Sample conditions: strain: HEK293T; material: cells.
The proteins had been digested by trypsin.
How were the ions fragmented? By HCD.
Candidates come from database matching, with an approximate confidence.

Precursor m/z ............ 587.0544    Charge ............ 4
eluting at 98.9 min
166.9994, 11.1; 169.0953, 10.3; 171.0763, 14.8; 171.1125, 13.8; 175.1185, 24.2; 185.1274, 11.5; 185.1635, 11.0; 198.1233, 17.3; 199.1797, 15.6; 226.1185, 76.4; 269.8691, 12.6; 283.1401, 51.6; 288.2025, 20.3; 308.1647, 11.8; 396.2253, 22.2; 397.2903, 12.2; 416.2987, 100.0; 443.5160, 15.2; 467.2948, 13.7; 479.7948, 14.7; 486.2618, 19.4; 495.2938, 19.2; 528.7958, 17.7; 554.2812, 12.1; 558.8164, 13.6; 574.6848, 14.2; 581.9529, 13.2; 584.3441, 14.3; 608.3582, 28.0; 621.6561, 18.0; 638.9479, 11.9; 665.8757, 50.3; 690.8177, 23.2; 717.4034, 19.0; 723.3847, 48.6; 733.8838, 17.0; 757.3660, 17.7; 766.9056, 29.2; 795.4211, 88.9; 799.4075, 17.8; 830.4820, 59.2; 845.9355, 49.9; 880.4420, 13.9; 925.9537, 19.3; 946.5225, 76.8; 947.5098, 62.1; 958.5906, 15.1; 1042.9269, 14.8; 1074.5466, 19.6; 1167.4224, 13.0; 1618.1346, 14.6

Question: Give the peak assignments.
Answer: 198.1233 = int PQ-CO, 226.1185 = int PQ, 283.1401 = b3, 396.2253 = b4, 416.2987 = y3, 467.2948 = a5, 479.7948 = y7 2+, 495.2938 = b5, 608.3582 = y10 2+, 665.8757 = y11 2+, 717.4034 = y5, 723.3847 = y12 2+, 766.9056 = y13 2+, 795.4211 = y14 2+, 830.4820 = y6, 845.9355 = y15 2+, 925.9537 = y16 2+, 958.5906 = y7

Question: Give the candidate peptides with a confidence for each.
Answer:
* GPQLVC[Carbamidomethyl]TGSDDGTVKLWDIRK, probability 99%

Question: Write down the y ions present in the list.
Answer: y3, y5, y6, y7, y10, y11, y12, y13, y14, y15 and y16.